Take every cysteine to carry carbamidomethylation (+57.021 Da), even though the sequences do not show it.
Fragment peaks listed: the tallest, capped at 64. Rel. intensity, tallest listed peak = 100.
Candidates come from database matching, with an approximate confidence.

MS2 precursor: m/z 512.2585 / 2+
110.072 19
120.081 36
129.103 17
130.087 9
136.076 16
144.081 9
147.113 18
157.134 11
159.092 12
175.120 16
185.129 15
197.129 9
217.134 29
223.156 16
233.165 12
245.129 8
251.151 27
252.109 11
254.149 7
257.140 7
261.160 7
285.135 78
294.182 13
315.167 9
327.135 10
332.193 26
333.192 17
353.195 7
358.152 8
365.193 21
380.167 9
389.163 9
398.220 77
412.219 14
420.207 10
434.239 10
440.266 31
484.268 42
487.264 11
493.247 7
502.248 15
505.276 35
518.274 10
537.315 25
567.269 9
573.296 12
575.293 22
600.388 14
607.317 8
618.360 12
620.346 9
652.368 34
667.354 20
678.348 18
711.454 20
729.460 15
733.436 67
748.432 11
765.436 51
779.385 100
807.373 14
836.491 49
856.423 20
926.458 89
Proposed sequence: PFGFGWNAK
Probability correct: 99%
Mods: none
Elemental formula: C51H66N12O11
Calculated monoisotopic mass: 1022.4974 Da
Intensity explained: 28%
Bond coverage: 6 of 8
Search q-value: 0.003
Protein: Putative chaperonin cpn60 (BN1205_090700, B6KFE8)
Position in protein: 600-608
Organism: Toxoplasma gondii
Annotation:
| m/z | ion |
|---|---|
| 120.081 | F immonium |
| 129.103 | y1-H2O |
| 130.087 | y1-NH3 |
| 147.113 | y1 |
| 159.092 | W immonium |
| 217.134 | a2 |
| 245.129 | b2 |
| 315.167 | y3-NH3 |
| 332.193 | y3 |
| 358.152 | int. GWN |
| 518.274 | y4 |
| 575.293 | y5 |
| 779.385 | y7 |
| 926.458 | y8 |

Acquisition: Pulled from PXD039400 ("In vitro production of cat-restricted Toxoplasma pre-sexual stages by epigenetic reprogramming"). Organisms in this study: Homo sapiens and Toxoplasma gondii RH. The study tests whether the transcription factors AP2XII-1 and AP2XI-2 repress merozoite genes in Toxoplasma tachyzoites. Human fibroblasts were infected with an RH strain in which both factors carry auxin-inducible degrons. The cells were treated with indole-3-acetic acid for 24, 32 or 48 h or mock-treated, and whole-proteome changes were measured in three biological replicates per condition. Recorded for this sample: strain: RH AP2XII-1 mAID / AP2XI-2 mAID; material: infected human foreskin fibroblast cells; genotype: AP2XII-1 and AP2XI-2 conditional double knockdown (auxin-inducible degron); treatment: indole-3-acetic acid (AP2 depletion); time: 48 h; medium: DMEM with 10% fetal bovine serum. Proteolytic enzyme: trypsin. The mass spectrometer was Q Exactive HF.